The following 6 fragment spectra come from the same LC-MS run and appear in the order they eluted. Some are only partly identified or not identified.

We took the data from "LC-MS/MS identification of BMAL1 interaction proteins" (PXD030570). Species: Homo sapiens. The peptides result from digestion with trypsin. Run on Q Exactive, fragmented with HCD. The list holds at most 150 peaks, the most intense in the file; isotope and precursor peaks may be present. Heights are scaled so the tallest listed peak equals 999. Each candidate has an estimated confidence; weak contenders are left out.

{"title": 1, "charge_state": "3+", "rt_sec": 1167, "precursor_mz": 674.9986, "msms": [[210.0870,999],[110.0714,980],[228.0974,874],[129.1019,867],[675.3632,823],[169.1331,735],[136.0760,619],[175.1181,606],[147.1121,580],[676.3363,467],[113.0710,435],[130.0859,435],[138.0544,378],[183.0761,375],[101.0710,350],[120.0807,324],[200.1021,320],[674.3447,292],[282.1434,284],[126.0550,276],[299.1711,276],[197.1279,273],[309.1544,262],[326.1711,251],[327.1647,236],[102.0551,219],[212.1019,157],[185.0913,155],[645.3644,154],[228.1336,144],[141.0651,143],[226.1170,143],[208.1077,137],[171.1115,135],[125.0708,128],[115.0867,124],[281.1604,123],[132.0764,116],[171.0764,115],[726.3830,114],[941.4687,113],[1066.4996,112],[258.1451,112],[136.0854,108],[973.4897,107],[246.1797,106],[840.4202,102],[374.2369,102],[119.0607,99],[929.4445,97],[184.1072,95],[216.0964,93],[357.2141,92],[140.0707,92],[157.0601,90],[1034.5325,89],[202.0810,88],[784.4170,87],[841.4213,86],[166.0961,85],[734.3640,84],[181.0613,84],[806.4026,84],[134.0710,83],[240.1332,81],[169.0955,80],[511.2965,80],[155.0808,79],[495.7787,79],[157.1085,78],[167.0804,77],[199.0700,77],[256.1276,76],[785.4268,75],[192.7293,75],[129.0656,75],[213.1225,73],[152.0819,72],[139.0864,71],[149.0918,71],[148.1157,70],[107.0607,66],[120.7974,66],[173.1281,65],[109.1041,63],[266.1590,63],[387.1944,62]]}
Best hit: [Delta:H(2)C(2)]-NSVQTPVENSTNSQHQVK (confidence 0.90)
Modified residues: an acetaldehyde adduct on the N-terminus | Matched intensity: 44%
Marked peaks: b2-H2O 210.0870, immonium H 110.0714, b2 228.0974, y1-H2O 129.1019, y1 147.1121, a1 113.0710, y1-NH3 130.0859, immonium Q 101.0710, a2 200.1021, a3 299.1711, b3-H2O 309.1544, internal PVE 326.1711, b3 327.1647, immonium E 102.0551, b1 141.0651, y6 726.3830, y8 941.4687, y2 246.1797, y7 840.4202, y3 374.2369, y3-NH3 357.2141, y7 M+1 841.4213, y13(2+) 734.3640, y4 511.2965, y1 M+1 148.1157

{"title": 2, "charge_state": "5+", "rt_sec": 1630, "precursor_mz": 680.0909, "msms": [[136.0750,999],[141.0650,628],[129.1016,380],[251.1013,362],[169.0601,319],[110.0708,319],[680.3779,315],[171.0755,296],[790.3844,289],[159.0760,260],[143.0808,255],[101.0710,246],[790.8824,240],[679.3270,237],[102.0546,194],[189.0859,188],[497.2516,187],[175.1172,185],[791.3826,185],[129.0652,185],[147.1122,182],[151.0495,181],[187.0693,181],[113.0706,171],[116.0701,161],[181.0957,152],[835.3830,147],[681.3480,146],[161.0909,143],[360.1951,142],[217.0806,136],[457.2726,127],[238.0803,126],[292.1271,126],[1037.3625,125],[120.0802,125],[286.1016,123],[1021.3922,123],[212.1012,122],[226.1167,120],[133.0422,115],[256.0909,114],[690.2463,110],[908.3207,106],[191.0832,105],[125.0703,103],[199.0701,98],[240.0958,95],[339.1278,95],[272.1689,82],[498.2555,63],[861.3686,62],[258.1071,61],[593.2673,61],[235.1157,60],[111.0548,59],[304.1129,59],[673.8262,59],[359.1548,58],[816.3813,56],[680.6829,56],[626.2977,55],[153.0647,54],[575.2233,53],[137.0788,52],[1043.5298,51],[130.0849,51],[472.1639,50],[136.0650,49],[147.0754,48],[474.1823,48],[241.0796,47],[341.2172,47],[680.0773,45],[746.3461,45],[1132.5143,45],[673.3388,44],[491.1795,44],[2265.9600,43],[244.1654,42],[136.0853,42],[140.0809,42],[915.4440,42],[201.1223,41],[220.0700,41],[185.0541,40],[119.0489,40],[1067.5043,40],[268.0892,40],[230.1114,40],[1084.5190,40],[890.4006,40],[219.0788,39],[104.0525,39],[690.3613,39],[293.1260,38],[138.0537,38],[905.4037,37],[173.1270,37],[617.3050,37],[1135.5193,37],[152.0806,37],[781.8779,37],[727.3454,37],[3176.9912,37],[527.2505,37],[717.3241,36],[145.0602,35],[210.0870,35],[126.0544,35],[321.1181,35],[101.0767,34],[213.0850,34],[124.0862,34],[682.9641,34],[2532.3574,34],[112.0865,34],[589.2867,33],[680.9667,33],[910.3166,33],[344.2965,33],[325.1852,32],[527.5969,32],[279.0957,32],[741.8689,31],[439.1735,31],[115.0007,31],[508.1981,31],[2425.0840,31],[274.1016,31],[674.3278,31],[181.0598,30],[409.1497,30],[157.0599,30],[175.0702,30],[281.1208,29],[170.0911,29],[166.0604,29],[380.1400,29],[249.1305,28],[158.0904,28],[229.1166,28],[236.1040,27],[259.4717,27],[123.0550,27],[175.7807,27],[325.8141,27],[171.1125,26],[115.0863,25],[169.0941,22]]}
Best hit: [Delta:H(2)C(2)]-GSSTDYQESM[Oxidation]DTDKDDPHGRLEYTEHQGR (confidence 0.35); else none of these (confidence 0.65)
Marked peaks: immonium Y 136.0750, immonium H 110.0708, b2 171.0755, y13(2+) 790.3844, a2 143.0808, immonium Q 101.0710, y13(2+) M+1 790.8824, immonium E 102.0546, y4 497.2516, y1 175.1172, y13(2+) M+2 791.3826, y3 360.1951, internal STD-H2O 286.1016, b3-H2O 240.0958, y4 M+1 498.2555, b3 258.1071, internal STD 304.1129, b4 359.1548, y5 626.2977, b2-H2O 153.0647, immonium Y M+1 137.0788, b5 474.1823, y9 1132.5143, y11(2+) 673.3388, a3 230.1114, y7 890.4006, immonium M 104.0525, internal PHGRLE 690.3613, y15(2+) 905.4037, y13-NH3(2+) 781.8779, y6 727.3454, y13(3+) 527.2505, immonium R-NH3 112.0865, y12(2+) 741.8689, internal TDYQ 508.1981, internal TDY 380.1400, y4(2+) 249.1305, y1-NH3 158.0904

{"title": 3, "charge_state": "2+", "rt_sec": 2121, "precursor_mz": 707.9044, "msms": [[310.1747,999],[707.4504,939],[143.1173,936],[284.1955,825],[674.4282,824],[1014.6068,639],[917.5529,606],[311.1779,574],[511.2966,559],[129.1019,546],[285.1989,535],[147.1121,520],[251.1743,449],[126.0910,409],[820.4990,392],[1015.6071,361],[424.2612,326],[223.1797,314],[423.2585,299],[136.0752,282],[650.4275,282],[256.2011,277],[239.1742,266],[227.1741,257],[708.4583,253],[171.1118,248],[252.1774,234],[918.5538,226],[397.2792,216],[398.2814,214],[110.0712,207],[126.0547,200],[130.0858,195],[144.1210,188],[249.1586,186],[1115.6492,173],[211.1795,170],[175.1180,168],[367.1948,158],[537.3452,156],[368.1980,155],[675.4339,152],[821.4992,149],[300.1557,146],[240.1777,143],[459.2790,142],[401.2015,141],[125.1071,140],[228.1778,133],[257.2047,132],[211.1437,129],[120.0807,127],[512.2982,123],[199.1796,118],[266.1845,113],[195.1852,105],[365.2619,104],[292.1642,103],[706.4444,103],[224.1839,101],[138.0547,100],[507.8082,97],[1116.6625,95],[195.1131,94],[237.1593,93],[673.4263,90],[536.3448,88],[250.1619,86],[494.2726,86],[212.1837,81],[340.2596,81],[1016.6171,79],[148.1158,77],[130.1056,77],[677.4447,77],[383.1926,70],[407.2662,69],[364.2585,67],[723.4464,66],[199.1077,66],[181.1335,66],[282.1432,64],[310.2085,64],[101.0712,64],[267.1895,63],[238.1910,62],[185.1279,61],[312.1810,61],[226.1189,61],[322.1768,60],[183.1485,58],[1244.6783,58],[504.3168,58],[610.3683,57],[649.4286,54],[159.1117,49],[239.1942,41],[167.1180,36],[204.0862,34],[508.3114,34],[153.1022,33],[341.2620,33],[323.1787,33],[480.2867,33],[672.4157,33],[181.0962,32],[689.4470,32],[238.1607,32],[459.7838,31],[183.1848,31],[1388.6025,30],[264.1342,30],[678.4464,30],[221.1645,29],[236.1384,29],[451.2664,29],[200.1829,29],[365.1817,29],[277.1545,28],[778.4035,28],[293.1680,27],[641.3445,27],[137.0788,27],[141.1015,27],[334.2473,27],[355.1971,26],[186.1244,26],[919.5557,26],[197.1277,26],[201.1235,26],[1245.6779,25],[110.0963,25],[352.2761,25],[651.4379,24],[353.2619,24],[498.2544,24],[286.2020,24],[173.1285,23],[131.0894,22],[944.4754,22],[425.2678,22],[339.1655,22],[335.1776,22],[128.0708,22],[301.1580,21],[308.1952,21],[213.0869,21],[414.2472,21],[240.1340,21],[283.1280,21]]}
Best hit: K[Acetyl]ETPPPLVPPAAR (confidence 0.45); else [Acetyl]-KETPPPLVPPAAR (confidence 0.40); else none of these (confidence 0.15)
These differ only in where the modification sits.
Marked peaks, assuming the first: a1 143.1173, y10 1014.6068, y9 917.5529, y5 511.2966, immonium K(ac)-NH3 126.0910, y8 820.4990, y10 M+1 1015.6071, y9 M+1 918.5538, a1 M+1 144.1210, y11 1115.6492, y1 175.1180, y8 M+1 821.4992, b2 300.1557, y9(2+) 459.2790, b3 401.2015, y5 M+1 512.2982, internal PPP 292.1642, y10(2+) 507.8082, y5-NH3 494.2726, y10 M+2 1016.6171, b3-H2O 383.1926, internal PPLV 407.2662, y7 723.4464, b2-H2O 282.1432, internal PLV 310.2085, y12 1244.6783, internal PPPLV 504.3168, y6 610.3683, y10(2+) M+1 508.3114, y9(2+) M+1 459.7838, internal PPP M+1 293.1680, y9 M+2 919.5557, y12 M+1 1245.6779, b4 498.2544, b2 M+1 301.1580, internal PPL 308.1952, y4 414.2472, internal PAA 240.1340, b2-NH3 283.1280

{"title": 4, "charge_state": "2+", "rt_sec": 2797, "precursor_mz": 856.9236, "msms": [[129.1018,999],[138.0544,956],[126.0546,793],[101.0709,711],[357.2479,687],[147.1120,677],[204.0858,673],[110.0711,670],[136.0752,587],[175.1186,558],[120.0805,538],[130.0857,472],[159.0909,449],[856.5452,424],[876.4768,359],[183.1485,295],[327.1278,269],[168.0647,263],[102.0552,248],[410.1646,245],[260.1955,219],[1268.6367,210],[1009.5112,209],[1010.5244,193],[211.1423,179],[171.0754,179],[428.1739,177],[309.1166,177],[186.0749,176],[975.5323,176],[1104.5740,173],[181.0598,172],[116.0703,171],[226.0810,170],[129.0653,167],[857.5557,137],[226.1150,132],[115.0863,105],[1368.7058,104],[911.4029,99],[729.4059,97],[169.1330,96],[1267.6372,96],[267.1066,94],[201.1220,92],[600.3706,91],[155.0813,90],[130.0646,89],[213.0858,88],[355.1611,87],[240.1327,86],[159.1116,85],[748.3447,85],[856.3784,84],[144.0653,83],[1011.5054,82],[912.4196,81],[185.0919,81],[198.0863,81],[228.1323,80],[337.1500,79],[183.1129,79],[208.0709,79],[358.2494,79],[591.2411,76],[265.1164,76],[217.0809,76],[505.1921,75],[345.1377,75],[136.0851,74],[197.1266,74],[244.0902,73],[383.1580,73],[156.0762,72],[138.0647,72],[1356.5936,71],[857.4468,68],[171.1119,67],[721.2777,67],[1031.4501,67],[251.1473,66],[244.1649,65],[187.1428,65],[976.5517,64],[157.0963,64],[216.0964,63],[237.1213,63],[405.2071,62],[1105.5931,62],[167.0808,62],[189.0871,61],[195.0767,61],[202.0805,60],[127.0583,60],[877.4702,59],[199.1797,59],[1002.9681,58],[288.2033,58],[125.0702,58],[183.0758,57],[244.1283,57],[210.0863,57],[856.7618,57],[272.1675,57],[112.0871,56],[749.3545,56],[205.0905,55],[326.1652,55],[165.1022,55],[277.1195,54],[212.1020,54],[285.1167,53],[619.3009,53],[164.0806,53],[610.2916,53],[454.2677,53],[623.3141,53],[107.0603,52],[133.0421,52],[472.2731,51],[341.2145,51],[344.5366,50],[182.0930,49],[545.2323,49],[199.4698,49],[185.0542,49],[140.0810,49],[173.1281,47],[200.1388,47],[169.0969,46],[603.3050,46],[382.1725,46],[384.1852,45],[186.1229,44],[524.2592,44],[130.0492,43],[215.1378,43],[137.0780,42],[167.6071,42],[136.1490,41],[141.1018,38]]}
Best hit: ESQTYEVFEKDPIK (confidence 0.99)
Modified residues: none | Molecular formula: C77H117N17O27 | Matched intensity: 35%
Marked peaks: y1-H2O 129.1018, immonium Q 101.0709, y3 357.2479, y1 147.1120, immonium Y 136.0752, immonium F 120.0805, y1-NH3 130.0857, y7 876.4768, b3-H2O 327.1278, a1 102.0552, y2 260.1955, b4-H2O 428.1739, y8 975.5323, y9 1104.5740, y11 1368.7058, y6 729.4059, y10 1267.6372, y5 600.3706, y3 M+1 358.2494, b5-H2O 591.2411, b2 217.0809, b3 345.1377, b11 1356.5936, b6-NH3 721.2777, a2 189.0871, y4-H2O 454.2677, y4 472.2731, immonium Y M+1 137.0780

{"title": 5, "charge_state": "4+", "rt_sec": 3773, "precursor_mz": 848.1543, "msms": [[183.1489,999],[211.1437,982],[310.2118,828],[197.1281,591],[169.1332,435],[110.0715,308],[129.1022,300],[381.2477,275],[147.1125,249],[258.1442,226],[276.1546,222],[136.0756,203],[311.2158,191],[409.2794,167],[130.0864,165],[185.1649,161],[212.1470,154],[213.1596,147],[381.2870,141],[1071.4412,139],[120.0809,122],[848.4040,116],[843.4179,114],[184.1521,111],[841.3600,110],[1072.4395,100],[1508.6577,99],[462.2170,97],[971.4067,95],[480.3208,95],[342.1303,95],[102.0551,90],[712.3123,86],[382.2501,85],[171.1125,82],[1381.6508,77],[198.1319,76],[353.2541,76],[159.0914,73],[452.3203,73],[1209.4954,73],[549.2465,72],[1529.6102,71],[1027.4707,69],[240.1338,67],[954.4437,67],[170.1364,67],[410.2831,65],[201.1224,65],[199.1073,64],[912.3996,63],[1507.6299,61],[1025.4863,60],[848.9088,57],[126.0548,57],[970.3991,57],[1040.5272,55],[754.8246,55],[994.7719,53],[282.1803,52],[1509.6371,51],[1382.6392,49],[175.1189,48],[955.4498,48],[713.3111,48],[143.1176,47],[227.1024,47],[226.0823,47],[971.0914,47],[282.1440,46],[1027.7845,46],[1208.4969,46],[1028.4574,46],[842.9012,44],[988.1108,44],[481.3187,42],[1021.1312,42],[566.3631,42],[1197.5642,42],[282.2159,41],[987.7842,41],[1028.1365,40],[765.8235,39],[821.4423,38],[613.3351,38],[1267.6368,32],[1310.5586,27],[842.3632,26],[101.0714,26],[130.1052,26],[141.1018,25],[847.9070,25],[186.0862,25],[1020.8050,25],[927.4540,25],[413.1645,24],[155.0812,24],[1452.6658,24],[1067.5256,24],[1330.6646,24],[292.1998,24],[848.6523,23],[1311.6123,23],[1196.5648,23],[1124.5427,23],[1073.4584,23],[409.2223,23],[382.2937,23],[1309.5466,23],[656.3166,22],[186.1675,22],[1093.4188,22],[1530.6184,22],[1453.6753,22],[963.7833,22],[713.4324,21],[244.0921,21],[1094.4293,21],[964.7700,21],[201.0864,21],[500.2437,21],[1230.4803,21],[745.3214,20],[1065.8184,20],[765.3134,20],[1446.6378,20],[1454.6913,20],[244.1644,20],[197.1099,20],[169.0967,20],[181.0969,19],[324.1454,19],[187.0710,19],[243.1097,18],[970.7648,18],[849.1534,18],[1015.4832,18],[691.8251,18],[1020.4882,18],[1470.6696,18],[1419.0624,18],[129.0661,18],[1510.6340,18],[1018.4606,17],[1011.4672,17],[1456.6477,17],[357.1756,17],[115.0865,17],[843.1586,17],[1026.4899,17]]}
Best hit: VPLVAPEDLRDDIIENAPTTHTEEYSGEEK + a sodium ion in place of a proton (+21.982 Da) (site open) (confidence 0.90)
Marked peaks: internal PL-CO 183.1489, internal PL 211.1437, b3 310.2118, b2 197.1281, a2 169.1332, immonium H 110.0715, y1-H2O 129.1022, internal PLVA 381.2477, y1 147.1125, y2-H2O 258.1442, y2 276.1546, immonium Y 136.0756, b3 M+1 311.2158, b4 409.2794, y1-NH3 130.0864, internal LV-CO 185.1649, internal PL M+1 212.1470, internal LV 213.1596, a4 381.2870, y9 1071.4412, b8 843.4179, internal PL-CO M+1 184.1521, y7 841.3600, y9 M+1 1072.4395, y4 462.2170, b5 480.3208, immonium E 102.0551, y6 712.3123, internal PLVA M+1 382.2501, internal VA 171.1125, b2 M+1 198.1319, a5 452.3203, y5 549.2465, y27(3+) 1027.4707, a2 M+1 170.1364, b4 M+1 410.2831, internal PT 199.1073, y13 1507.6299, y8 970.3991, y6 M+1 713.3111, internal VA-CO 143.1176, internal EN-H2O 226.0823, y25(3+) M+1 971.0914, y10 1208.4969, a3 282.2159, y11 M+1 1310.5586, y7 M+1 842.3632, y1-H2O M+1 130.1052, internal AP-CO 141.1018, internal NA 186.0862, b3-H2O 292.1998, y19-NH3(2+) 1073.4584, a4 M+1 382.2937, y11 1309.5466, internal LV-CO M+1 186.1675, internal EN 244.0921, internal DLRD 500.2437, y13-H2O(2+) 745.3214, y25-H2O(2+) 1446.6378, internal AP 169.0967, internal PT-H2O 181.0969, internal GE 187.0710, y25(3+) 970.7648, y18-H2O(2+) 1015.4832, internal IEN 357.1756

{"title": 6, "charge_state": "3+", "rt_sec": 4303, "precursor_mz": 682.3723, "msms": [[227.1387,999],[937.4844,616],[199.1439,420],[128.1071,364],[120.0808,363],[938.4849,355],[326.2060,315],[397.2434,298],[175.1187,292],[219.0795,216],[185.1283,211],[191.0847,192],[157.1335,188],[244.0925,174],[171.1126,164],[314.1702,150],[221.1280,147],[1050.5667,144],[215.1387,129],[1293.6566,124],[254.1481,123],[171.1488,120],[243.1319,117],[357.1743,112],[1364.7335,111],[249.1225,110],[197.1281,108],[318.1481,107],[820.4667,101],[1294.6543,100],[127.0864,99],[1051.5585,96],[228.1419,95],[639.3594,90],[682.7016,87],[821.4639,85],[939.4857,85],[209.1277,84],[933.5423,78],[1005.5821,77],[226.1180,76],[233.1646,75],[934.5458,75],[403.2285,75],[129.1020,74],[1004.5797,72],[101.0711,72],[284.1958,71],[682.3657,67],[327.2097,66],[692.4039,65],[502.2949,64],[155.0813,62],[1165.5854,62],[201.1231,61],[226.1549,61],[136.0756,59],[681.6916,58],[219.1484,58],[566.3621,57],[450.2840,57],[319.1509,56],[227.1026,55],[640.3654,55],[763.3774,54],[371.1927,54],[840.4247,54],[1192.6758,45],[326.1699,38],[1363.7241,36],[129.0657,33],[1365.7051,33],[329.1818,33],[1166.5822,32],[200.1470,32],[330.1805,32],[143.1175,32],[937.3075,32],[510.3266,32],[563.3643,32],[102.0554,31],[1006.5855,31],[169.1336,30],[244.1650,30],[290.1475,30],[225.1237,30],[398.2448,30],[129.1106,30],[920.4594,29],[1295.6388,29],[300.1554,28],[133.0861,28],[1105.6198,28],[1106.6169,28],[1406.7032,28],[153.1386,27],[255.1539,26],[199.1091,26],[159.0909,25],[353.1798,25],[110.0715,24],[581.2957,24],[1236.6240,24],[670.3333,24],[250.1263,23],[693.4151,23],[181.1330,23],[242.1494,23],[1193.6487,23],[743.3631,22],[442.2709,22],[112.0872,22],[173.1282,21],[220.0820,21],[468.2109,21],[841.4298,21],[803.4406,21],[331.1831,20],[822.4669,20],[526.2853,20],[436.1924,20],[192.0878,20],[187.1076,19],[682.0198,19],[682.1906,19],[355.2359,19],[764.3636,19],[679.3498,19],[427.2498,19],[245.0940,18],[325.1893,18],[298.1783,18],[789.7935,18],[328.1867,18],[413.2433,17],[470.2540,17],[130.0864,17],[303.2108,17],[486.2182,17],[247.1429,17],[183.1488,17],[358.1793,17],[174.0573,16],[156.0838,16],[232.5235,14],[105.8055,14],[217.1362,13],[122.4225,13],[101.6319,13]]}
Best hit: [Acetyl]-IAVALEIGADLPSNHVIDR (confidence 0.85); else none of these (confidence 0.15)
Modified residues: acetylation on the N-terminus | Molecular formula: C90H149N25O29 | Matched intensity: 60%
Marked peaks: b2 227.1387, y8 937.4844, a2 199.1439, a1 128.1071, y8 M+1 938.4849, b3 326.2060, b4 397.2434, y1 175.1187, internal AL 185.1283, internal AL-CO 157.1335, internal GAD 244.0925, internal AV 171.1126, internal ALE 314.1702, y9 1050.5667, internal LE-CO 215.1387, y12 1293.6566, internal LE 243.1319, internal IGAD 357.1743, y12 M+1 1294.6543, b2 M+1 228.1419, b6 639.3594, p(3+) M+1 682.7016, y8 M+2 939.4857, b2-H2O 209.1277, y3 403.2285, internal GA-CO 101.0711, internal VAL 284.1958, p(3+) 682.3657, b3 M+1 327.2097, y4 502.2949, y10 1165.5854, b6 M+1 640.3654, internal EIGA 371.1927, y7 840.4247, internal DLP 326.1699, internal GA 129.0657, y10 M+1 1166.5822, a2 M+1 200.1470, internal AV-CO 143.1175, b5 510.3266, immonium E 102.0554, y2 290.1475, internal LE-H2O 225.1237, b4 M+1 398.2448, a1 M+1 129.1106, y8-NH3 920.4594, internal EIG 300.1554, immonium H 110.0715, y11 1236.6240, internal AVA 242.1494, immonium R-NH3 112.0872, y7 M+1 841.4298, internal PSNH 436.1924, internal GAD M+1 245.0940, internal VID 328.1867, internal IGAD M+1 358.1793